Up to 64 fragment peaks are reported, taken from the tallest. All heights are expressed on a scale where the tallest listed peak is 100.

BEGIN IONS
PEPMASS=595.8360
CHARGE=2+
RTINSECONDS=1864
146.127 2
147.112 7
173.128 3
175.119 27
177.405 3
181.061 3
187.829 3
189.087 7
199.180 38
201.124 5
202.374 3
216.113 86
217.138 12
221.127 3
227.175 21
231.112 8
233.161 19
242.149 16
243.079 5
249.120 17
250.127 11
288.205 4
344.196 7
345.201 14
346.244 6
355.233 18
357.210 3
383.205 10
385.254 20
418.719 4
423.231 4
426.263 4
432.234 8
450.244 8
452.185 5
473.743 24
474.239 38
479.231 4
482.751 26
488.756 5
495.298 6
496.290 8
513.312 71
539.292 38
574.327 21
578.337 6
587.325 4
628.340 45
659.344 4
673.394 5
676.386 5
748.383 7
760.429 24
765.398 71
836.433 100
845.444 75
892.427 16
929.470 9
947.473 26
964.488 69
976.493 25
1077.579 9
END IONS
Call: ILQAHDQPIR
Confidence: 99%
Modified residues: none | Mass error: +0.6 ppm | Bonds covered: 9 of 9 | Measured neutral mass: 1189.657 Da
Peak labels: 175.119 (y1+) | 199.180 (a2+) | 227.175 (b2+) | 242.149 (int(LQ)) | 288.205 (y2+) | 355.233 (b3+) | 383.205 (y6++) | 385.254 (y3+) | 418.719 (y7++) | 450.244 (int(LQAH)) | 452.185 (int(QAHD)) | 473.743 (y8-H2O++) | 474.239 (y8-NH3++) | 482.751 (y8++) | 496.290 (y4-NH3+) | 513.312 (y4+) | 539.292 (y9++) | 587.325 (precursor-NH3++) | 628.340 (y5+) | 765.398 (y6+) | 836.433 (y7+) | 947.473 (y8-NH3+) | 964.488 (y8+) | 1077.579 (y9+)

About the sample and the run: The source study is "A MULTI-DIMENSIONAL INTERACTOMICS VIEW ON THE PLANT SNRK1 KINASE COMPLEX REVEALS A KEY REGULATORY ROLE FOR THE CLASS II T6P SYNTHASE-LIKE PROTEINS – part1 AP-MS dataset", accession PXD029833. Sample source (organism): Arabidopsis thaliana. Proteins were subjected to digestion with trypsin.